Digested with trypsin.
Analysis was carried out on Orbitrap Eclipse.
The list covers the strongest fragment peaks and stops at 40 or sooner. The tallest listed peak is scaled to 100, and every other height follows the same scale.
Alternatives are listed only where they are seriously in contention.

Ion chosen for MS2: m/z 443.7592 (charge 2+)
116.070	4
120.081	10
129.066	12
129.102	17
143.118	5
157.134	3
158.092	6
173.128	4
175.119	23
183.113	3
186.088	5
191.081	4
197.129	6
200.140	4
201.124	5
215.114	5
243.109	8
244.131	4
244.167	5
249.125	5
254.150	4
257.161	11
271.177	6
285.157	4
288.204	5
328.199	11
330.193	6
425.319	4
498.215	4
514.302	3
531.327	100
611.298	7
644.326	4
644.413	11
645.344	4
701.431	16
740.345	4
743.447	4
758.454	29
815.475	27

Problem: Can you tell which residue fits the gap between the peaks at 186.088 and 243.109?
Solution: The residue matching the gap of 57.021 is glycine (G), residue mass 57.021.

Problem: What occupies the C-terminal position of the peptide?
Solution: Arginine, written R.

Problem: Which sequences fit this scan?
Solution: AGGGLSGVLR
Estimated probability: 99%

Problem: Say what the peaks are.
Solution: 129.066 = b2 | 158.092 = a3 | 173.128 = int(LS-CO) | 175.119 = y1 | 183.113 = int(LS-H2O) | 186.088 = b3 | 201.124 = int(LS) | 215.114 = a4 | 243.109 = b4 | 244.131 = int(SGV) | 257.161 = y5-H2O++ | 271.177 = y2-NH3 | 285.157 = int(GGGL) | 288.204 = y2 | 514.302 = y5-NH3 | 531.327 = y5 | 644.413 = y6 | 701.431 = y7 | 758.454 = y8 | 815.475 = y9